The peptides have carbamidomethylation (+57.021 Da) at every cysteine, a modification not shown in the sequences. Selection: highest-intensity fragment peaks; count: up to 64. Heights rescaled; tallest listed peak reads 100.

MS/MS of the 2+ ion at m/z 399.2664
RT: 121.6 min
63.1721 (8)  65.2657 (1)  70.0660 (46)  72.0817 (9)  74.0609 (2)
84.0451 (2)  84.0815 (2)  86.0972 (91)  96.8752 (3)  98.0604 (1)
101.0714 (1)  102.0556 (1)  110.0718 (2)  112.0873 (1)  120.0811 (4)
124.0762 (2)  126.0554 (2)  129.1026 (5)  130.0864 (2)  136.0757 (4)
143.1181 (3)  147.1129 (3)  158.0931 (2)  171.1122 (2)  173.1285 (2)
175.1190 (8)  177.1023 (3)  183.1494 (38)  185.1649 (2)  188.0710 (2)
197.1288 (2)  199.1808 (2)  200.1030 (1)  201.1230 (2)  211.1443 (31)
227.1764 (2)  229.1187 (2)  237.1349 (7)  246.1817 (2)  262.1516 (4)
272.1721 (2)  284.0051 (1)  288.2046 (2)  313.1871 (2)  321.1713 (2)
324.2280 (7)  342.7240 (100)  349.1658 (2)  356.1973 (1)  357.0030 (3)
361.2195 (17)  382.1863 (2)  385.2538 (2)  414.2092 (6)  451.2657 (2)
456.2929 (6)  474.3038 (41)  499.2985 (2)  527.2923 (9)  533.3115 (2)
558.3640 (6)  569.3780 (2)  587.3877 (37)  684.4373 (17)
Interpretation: LPLLVSR
ID confidence: confident, 99%
Also possible: none
Matched intensity: 80%; Bond coverage: 6 of 6; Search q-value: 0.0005; Residues the ladder does not order: none
Fragment ions:
175.1190 → y1
262.1516 → y2
361.2195 → y3
474.3038 → y4
587.3877 → y5
684.4373 → y6
342.7240 → y6^2
211.1443 → b2
324.2280 → b3
158.0931 → y1-NH3
456.2929 → y4-H2O
569.3780 → y5-H2O
183.1494 → a2
199.1808 → internal-LL-CO
227.1764 → internal-LL
70.0660 → imm(P)
72.0817 → imm(V)
86.0972 → imm(L/I)
112.0873 → imm(R-NH3)

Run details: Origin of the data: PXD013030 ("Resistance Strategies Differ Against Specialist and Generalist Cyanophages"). Recorded for this sample: organism: Synechococcus; treatment: cyanophage infection. Peptides were produced with trypsin as the protease. Data were collected with HCD fragmentation on Q Exactive.